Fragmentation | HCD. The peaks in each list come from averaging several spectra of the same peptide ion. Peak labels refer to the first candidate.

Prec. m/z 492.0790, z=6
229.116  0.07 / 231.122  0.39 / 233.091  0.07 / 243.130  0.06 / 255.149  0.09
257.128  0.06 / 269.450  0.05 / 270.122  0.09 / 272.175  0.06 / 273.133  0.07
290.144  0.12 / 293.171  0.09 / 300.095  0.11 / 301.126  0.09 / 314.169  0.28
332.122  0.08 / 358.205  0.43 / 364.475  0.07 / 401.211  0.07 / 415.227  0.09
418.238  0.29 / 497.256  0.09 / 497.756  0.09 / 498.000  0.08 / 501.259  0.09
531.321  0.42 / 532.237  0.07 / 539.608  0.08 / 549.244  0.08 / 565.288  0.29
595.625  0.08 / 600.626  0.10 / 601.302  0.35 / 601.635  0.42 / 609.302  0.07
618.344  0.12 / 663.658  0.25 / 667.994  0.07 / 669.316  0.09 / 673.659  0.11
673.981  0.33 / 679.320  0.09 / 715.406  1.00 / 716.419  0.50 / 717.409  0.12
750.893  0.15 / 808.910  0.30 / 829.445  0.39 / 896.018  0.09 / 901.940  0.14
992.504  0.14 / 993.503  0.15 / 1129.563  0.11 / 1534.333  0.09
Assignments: 229.12: int(DI) | 243.13: int(LE) | 273.13: int(HY-CO) | 290.14: y2 | 301.13: int(HY) | 314.17: b3 | 358.21: y6++ | 401.21: y3-NH3 | 415.23: y7++ | 418.24: y3 | 531.32: y4 | 565.29: y9++ | 679.32: y15+++ | 715.41: y6 | 716.42: y6 isotope | 829.45: y7 | 992.50: y8 | 993.50: y8 isotope | 1129.56: y9
Peptide: ALEWLADIW(+15.99)WDDK(+15.99)K(+15.99)HYNPSLKDR
P(correct): 30%
Alternatives: ALEW(+15.99)LADIWWDDK(+15.99)K(+15.99)HYNPSLKDR (confidence 30%); ALEWLADIWW(+15.99)DDK(+15.99)K(+15.99)HYNPSLKDR (confidence 30%)
The fragments leave the site open.